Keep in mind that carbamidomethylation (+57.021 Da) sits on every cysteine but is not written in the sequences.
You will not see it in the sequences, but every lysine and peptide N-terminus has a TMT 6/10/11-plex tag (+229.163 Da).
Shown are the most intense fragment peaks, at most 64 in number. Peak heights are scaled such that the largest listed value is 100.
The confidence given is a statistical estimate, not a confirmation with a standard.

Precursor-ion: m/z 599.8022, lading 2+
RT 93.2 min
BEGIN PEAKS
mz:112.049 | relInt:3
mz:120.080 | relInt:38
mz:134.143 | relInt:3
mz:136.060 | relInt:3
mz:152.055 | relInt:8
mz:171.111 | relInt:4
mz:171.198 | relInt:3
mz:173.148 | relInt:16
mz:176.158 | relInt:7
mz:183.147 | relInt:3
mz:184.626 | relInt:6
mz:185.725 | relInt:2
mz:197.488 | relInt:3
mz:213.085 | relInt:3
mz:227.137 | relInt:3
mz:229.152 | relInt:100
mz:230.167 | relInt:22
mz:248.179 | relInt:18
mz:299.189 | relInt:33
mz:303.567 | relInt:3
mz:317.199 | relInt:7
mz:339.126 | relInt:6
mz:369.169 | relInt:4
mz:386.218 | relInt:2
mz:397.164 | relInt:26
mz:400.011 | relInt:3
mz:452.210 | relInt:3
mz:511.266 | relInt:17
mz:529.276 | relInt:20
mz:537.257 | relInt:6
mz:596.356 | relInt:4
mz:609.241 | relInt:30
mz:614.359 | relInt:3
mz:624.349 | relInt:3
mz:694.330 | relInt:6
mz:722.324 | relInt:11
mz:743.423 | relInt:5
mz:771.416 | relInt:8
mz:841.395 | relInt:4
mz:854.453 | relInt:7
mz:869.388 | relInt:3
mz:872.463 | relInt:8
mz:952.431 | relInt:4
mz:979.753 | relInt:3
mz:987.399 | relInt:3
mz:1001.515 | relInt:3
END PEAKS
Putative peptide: S(+79.97)PDLFTPL - 99%
PTMs: phosphorylation on S1
Monoisotopic mass: 1197.5885 Da
Mass error: +1.1 ppm
Bonds covered: 5 of 7
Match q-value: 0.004
Protein's organism: Homo sapiens
Observed mass: 1197.590 Da
Specificity: one end was not made by the enzyme
Order taken from the database: P2-D3, P7-L8
Peak assignments:
120.08,immonium F
213.09,int PD
229.15,y2
230.17,whole tag
369.17,a1
397.16,b1
511.27,b3-H3PO4
609.24,b3
624.35,b4-H3PO4
694.33,a4
722.32,b4
771.42,b5-H3PO4
841.40,a5
869.39,b5
872.46,b6-H3PO4
952.43,b6-H2O

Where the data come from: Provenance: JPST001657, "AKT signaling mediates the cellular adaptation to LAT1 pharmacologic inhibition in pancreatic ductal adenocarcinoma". In terms of species, the sample is from Homo sapiens. For digestion, trypsin was used. The spectra were recorded on Q Exactive.